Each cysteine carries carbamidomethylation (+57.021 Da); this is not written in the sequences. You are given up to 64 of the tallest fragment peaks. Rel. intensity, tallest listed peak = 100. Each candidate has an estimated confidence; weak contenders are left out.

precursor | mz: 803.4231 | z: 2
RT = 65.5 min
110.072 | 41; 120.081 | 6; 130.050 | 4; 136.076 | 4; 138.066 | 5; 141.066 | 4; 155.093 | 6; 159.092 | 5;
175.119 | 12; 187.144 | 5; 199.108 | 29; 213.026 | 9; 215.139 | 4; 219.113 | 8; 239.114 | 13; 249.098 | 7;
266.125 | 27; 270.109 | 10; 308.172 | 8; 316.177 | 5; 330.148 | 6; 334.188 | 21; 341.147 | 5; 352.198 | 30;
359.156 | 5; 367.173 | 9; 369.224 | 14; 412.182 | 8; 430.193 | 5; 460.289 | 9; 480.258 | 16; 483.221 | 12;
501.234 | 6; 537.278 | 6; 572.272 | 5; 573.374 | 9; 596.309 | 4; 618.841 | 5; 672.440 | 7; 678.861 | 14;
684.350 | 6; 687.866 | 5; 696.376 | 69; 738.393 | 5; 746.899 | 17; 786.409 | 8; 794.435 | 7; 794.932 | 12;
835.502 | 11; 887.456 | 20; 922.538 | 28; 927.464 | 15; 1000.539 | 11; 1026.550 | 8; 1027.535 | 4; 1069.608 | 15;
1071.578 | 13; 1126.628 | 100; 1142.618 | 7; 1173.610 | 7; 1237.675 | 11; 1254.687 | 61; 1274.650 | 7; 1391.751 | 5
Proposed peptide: AFITFVSDNSVLHR
Estimated probability: 90%
Formula: C73H112N20O21 | Bonds covered: 5 of 13 | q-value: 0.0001 | Measured neutral mass: 1604.832 Da
What each peak is: imm. H 110.07; imm. F 120.08; y1+ 175.12; b2+ 219.11; y8+ 927.46; y10+ 1173.61; y11+ 1274.65
Probably mixed in: ITHQGFSYVLSVVR (2+), giving b2+ 215.14; b3+ 352.20; y4+ 460.29; b4+ 480.26; b5+ 537.28; y5+ 573.37; y6+ 672.44; b6+ 684.35; y7+ 835.50; y8+ 922.54; y9+ 1069.61; y10+ 1126.63; y11+ 1254.69; y12+ 1391.75

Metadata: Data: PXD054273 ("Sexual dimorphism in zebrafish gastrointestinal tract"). In terms of species, the sample is from Danio rerio. Experimental condition: material: gastrointestinal tract. Enzyme: trypsin. Instrument: Q Exactive HF; fragmentation: HCD.